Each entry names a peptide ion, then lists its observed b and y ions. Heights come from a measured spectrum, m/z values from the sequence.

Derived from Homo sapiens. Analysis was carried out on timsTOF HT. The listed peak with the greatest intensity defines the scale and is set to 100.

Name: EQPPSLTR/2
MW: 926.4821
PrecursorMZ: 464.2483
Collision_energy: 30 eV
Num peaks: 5
258.108 30 b2
389.251 35 y3
476.283 92 y4
573.336 20 y5
670.388 100 y6

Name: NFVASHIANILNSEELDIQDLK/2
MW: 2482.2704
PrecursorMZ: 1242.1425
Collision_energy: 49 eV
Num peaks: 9
503.282 70 y4
616.366 35 y5
656.315 40 b6
840.436 53 b8
844.477 100 y7
973.520 82 y8
1067.563 58 b10
1180.647 39 b11
1416.722 36 y12

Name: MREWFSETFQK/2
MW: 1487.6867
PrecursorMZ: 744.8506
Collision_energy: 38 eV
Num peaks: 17
275.171 36 y2
288.149 46 b2
417.191 79 b3
422.240 60 y3
523.287 80 y4
603.271 100 b4
652.330 33 y5
739.362 73 y6
750.339 72 b5
837.371 83 b6
886.430 42 y7
966.414 36 b7
1067.462 29 b8
1072.510 33 y8
1201.552 38 y9
1214.530 20 b9
1342.589 25 b10

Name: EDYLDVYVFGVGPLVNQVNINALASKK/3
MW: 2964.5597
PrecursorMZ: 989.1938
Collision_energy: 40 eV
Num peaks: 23
408.140 100 b3
521.224 36 b4
636.251 17 b5
650.373 44 y12^2
699.907 42 y13^2
735.320 41 b6
804.975 20 y15^2
833.486 37 y16^2
844.525 18 y8
883.020 27 y17^2
898.383 37 b7
911.531 23 y18^2
958.568 17 y9
985.065 26 y19^2
997.451 36 b8
1034.599 27 y20^2
1116.131 56 y21^2
1144.520 25 b9
1165.665 29 y22^2
1201.541 17 b10
1223.179 38 y23^2
1279.721 23 y24^2
1300.610 18 b11

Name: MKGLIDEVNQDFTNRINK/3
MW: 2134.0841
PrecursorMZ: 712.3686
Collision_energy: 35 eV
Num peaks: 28
260.143 37 b2
261.156 22 y2
317.164 46 b3
430.248 68 b4
446.754 65 y7^2
504.267 50 y8^2
530.341 41 y4
543.332 47 b5
568.296 51 y9^2
625.318 48 y10^2
644.384 28 y5
658.359 58 b6
674.852 34 y11^2
739.373 68 y12^2
745.432 50 y6
787.402 49 b7
796.887 36 y13^2
853.429 46 y14^2
881.433 39 b15^2
886.470 48 b8
892.500 44 y7
909.971 84 y15^2
938.482 100 y16^2
994.997 41 b17^2
1002.529 50 y17^2
1007.527 33 y8
1243.599 34 b11
1249.628 39 y10

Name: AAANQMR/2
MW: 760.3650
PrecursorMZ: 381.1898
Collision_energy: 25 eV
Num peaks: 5
306.159 77 y2
434.218 42 y3
548.261 50 y4
619.298 33 y5
690.335 100 y6

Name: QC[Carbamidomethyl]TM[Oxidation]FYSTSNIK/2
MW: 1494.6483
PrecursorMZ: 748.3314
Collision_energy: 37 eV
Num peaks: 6
289.096 36 b2
562.320 100 y5
649.352 79 y6
847.311 69 b6
959.483 49 y8
1106.519 52 y9

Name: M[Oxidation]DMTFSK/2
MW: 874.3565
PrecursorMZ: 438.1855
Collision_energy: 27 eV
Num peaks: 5
234.145 86 y2
381.213 68 y3
482.261 85 y4
613.301 71 y5
728.328 100 y6

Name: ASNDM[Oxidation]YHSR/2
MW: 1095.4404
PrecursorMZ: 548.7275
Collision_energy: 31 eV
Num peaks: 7
262.151 58 y2
399.210 89 y3
562.273 100 y4
709.309 64 y5
824.336 46 y6
835.304 49 b7
1025.411 50 y8

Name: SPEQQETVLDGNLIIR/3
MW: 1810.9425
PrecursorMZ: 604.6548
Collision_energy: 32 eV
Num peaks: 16
288.203 14 y2
314.135 13 b3
401.287 95 y3
442.193 10 b4
514.371 38 y4
570.252 24 b5
628.414 32 y5
685.436 94 y6
699.294 57 b6
800.342 20 b7
800.462 74 y7
899.411 17 b8
913.547 100 y8
1012.495 8 b9
1012.615 9 y9
1184.543 13 b11

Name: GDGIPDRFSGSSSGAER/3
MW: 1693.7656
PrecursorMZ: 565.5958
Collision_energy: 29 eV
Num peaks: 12
230.077 9 b3
343.161 37 b4
432.220 19 y4
519.252 7 y5
570.773 11 y11^2
606.284 14 y6
628.287 24 y12^2
676.813 100 y13^2
693.316 11 y7
750.338 9 y8
761.866 28 y15^2
837.370 11 y9